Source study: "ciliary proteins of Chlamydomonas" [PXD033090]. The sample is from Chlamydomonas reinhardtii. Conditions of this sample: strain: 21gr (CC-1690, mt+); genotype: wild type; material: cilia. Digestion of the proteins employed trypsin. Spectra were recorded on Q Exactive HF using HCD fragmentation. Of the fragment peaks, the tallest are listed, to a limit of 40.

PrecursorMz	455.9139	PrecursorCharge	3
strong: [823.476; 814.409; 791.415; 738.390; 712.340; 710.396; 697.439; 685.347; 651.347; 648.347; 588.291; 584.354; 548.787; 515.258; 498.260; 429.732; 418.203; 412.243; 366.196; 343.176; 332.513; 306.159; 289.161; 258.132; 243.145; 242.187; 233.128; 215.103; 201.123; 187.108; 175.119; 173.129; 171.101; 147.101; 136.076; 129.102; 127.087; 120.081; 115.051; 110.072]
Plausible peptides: {"GPSRPVSGIPENR": 0.90}
Chemical formula: C57H96N20O19
Precursor error: +2.8 ppm
Backbone bonds with an ion: 5 of 12
Source protein: Ion transport domain-containing protein (CHLRE_02g112200v5, A0A2K3E314)
Protein positions: 2560-2572
Measured neutral mass: 1364.720 Da
Order not shown by the fragments: G1-G8
Assignments: 175.119 is y1 +R, 289.161 is y2 +N, 418.203 is y3 +E, 515.258 is y4 +P, 258.132 is y4 2+, 738.390 is b8, 306.159 is y5-NH3 2+, 127.087 is a2, 710.396 is a8